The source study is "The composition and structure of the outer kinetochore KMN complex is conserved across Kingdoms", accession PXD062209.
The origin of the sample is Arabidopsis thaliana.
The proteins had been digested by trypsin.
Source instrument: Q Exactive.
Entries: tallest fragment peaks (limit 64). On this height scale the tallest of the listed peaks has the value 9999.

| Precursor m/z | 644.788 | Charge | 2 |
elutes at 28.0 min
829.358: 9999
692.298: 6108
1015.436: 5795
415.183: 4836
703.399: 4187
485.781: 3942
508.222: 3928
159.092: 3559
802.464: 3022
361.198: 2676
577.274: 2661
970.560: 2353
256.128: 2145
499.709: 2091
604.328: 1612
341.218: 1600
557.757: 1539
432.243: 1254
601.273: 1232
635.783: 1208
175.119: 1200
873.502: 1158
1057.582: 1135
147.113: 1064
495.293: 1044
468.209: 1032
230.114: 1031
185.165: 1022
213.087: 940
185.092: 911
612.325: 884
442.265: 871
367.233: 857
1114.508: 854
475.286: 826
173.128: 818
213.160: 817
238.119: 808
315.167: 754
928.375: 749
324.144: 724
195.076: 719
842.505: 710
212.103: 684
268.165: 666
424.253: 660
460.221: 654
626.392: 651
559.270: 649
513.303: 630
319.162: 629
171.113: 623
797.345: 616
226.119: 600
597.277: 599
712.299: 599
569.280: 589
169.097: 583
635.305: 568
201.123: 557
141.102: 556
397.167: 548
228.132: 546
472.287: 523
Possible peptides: {"SSVWHDSEWR": "99%"}
Mods: none
Elemental formula: C57H77N17O18
Bond coverage: 8 of 9
Measured neutral mass: 1287.561 Da
Interpreted peaks:
  159.092 immonium W
  175.119 y1
  256.128 b3-18
  324.144 WH internal
  361.198 y2
  415.183 y6(2+)
  460.221 b4
  499.709 y7-17(2+)
  508.222 y7(2+)
  557.757 y8(2+)
  569.280 a5
  577.274 y4
  597.277 b5
  601.273 y9(2+)
  635.783 precursor-18(2+)
  692.298 y5
  712.299 b6
  829.358 y6
  928.375 b8
  1015.436 y7
  1114.508 y8